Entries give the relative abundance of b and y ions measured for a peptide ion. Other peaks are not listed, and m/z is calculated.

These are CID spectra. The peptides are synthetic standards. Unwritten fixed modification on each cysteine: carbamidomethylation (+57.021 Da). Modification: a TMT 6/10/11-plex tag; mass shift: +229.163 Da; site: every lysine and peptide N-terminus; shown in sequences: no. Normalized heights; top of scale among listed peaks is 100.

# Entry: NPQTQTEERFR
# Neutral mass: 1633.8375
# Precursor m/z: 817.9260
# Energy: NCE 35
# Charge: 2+
m/e	I (%)	annotation
322.187	28.6	y(2)
344.213	85.7	b(1)
441.266	14.3	b(2)
478.288	32.2	y(3)
569.324	25.0	b(3)
607.331	64.3	y(4)
646.323	82.1	y(10)²⁺
657.336	53.6	b(9)²⁺
670.372	14.3	b(4)
730.870	82.1	b(10)²⁺
736.374	21.4	y(5)
798.431	42.8	b(5)
837.421	17.9	y(6)
899.478	17.9	b(6)
965.480	10.7	y(7)
1028.521	100.0	b(7)
1066.528	7.1	y(8)
1157.564	60.7	b(8)
1291.639	42.8	y(10)
1313.665	7.1	b(9)
1460.733	21.4	b(10)

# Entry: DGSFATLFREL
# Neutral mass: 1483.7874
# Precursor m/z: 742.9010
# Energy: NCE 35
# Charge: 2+
m/e	I (%)	annotation
345.197	37.0	b(1)
402.219	6.0	b(2)
417.246	6.0	y(3)
489.251	14.0	b(3)
542.295	1.0	y(9)²⁺
564.314	12.0	y(4)
612.832	100.0	b(9)²⁺
636.319	24.0	b(4)
677.398	86.0	y(5)
707.356	30.0	b(5)
778.446	15.0	y(6)
808.404	43.0	b(6)
849.483	22.0	y(7)
921.488	49.0	b(7)
996.551	18.0	y(8)
1068.556	24.0	b(8)
1083.583	10.0	y(9)
1140.605	76.0	y(10)

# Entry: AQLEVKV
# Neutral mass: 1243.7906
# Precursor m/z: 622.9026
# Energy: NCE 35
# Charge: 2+
m/e	I (%)	annotation
301.207	30.0	b(1)
429.266	41.0	b(2)
472.803	7.0	y(6)²⁺
475.344	35.0	y(2)
542.350	25.0	b(3)
564.363	100.0	b(6)²⁺
574.413	57.0	y(3)
671.393	55.0	b(4)
703.455	35.0	y(4)
770.461	29.0	b(5)
816.539	35.0	y(5)
944.598	27.0	y(6)